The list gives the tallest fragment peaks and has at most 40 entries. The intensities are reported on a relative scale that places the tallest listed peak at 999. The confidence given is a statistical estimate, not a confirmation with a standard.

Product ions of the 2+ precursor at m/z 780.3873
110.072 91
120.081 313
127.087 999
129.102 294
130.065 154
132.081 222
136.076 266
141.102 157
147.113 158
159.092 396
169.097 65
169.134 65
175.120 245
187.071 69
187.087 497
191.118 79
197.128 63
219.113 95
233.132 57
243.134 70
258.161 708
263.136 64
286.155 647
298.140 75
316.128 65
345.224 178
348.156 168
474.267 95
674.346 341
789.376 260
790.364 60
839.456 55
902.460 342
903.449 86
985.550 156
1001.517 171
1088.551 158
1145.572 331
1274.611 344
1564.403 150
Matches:
1. VWEGSVLDAEEGIR (99%)
Molecular formula: C68H106N18O24
Precursor mass error: -1.7 ppm
Intensity explained: 49%
Cleavages seen: 10 of 13
Protein: Citrate synthase (SMACR_02401, A0A8S8ZFM5)
Location: 84-97
Species: Sordaria macrospora
Precursor neutral mass: 1558.760 Da
Residues the ladder does not order: V1-W2, A9-E10, G12-I13
Peak assignments: W immonium (159.092) | y1 (175.120) | int(EG) (187.071) | a2 (258.161) | b2 (286.155) | int(WE) (316.128) | y3 (345.224) | y4 (474.267) | y6 (674.346) | y7 (789.376) | y8 (902.460) | y9 (1001.517) | y10 (1088.551) | y11 (1145.572) | y12 (1274.611)

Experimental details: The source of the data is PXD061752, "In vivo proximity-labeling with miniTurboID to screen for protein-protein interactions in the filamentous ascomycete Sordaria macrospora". The sample was sourced from Sordaria macrospora. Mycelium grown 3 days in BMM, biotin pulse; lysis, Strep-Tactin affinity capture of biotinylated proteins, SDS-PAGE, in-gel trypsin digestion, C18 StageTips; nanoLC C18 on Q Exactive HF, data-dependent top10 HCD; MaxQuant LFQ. Experimental condition: material: mycelium, biotin affinity-enriched proteins; medium: Biomalt maize medium. Digest: trypsin. MS/MS acquired on Q Exactive HF. Processing: isotope clusters collapsed and converted to charge 1; other peaks left as measured.